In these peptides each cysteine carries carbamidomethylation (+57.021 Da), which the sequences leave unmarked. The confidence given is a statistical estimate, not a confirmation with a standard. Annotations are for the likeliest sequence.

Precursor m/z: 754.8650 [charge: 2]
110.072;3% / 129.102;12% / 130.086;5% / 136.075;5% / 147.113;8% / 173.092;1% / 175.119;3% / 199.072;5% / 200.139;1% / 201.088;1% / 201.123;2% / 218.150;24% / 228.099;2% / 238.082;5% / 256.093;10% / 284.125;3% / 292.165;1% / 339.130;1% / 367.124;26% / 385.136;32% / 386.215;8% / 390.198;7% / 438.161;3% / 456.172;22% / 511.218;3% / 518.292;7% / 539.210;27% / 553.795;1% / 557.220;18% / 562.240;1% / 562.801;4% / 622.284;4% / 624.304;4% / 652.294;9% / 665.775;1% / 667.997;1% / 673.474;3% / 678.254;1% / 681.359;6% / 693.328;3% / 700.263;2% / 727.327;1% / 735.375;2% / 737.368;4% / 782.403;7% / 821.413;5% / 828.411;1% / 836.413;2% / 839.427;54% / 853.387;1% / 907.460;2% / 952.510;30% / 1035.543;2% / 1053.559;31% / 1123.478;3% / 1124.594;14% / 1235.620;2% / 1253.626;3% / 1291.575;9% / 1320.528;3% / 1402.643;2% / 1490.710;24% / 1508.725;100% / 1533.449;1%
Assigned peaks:
y1: 147.113
y2: 218.150
y4: 390.198
y5: 518.292
y6: 681.359
y7: 782.403
y8: 839.427
y9: 952.510
y10: 1053.559
y11: 1124.594
y11(2+): 562.801
b3: 256.093
b4: 385.136
b5: 456.172
b6: 557.220
b8: 727.327
b13: 1291.575
y1-H2O: 129.102
y1-NH3: 130.086
y2-H2O: 200.139
y2-NH3: 201.123
y8-H2O: 821.413
y10-H2O: 1035.543
y11-H2O(2+): 553.795
y12-H2O: 1235.620
b3-H2O: 238.082
b4-H2O: 367.124
b5-H2O: 438.161
b6-H2O: 539.210
b7-H2O: 652.294
a3: 228.099
p: 1508.725
internal AT: 173.092
internal EA: 201.088
internal YK: 292.165
Imm-Y: 136.075
Matches:
* AN(-17.03)SEATLGTYKGDAK - 70%
Observed mass: 1507.715 Da

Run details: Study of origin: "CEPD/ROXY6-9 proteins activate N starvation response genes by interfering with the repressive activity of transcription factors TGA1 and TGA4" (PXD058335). Sample species: Arabidopsis thaliana. Sample conditions: strain: Col-0; material: root; treatment: biotin 150 µM, 1 h; extract: streptavidin pull-down of biotinylated proteins. Enzymatic digestion was performed using trypsin. Acquisition was done on Q Exactive HF. Peaks come from MaxQuant's processed lists, in which most multiply charged fragments are given as 1+.